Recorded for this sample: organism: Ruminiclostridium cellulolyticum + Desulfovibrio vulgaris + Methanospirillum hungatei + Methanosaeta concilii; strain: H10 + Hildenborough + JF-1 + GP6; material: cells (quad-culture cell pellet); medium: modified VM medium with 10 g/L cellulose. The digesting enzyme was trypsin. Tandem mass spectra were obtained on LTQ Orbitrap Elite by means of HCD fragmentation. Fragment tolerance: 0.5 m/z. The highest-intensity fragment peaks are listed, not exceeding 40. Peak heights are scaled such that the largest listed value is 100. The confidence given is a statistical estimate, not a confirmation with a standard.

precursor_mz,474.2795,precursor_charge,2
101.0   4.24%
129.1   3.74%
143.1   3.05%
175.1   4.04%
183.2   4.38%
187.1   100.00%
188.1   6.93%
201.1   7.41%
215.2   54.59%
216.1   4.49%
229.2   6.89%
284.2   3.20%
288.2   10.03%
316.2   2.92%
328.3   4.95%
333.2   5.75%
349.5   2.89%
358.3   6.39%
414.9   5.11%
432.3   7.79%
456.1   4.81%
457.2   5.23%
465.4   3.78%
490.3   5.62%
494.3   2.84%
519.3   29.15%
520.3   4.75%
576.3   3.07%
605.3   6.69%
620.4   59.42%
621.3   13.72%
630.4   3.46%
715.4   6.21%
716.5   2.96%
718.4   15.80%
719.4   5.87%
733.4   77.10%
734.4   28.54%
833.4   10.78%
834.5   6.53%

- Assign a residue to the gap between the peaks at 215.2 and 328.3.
  For a gap of 113.1, the match is leucine or isoleucine (L/I), with residue mass 113.1.

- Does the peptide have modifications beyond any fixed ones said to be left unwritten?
  No reportable modification.

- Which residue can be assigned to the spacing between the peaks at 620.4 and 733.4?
  Between the peaks lies a gap of 113.0, matching leucine or isoleucine (L/I), for which the residue mass is 113.1.

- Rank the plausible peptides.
  TLLTSVTGR [secure]

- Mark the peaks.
  187.1 -> a2 | 733.4 -> y7 | 620.4 -> y6 | 215.2 -> b2 | 519.3 -> y5 | 734.4 -> y7 M+1 | 621.3 -> y6 M+1 | 432.3 -> y4 | 715.4 -> y7-H2O | 333.2 -> y3 | 328.3 -> b3 | 520.3 -> y5 M+1 | 175.1 -> y1 | 465.4 -> parent-H2O²⁺ | 316.2 -> y3-NH3

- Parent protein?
  Fibronectin type III domain protein (Ccel_0648, B8I7A5, Ruminiclostridium cellulolyticum), residues 166 to 174.

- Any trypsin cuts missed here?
  No, none.

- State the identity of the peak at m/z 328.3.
  The peak at m/z 328.3 comes from b3, that is, the first 3 residues (TLL), charge 1+.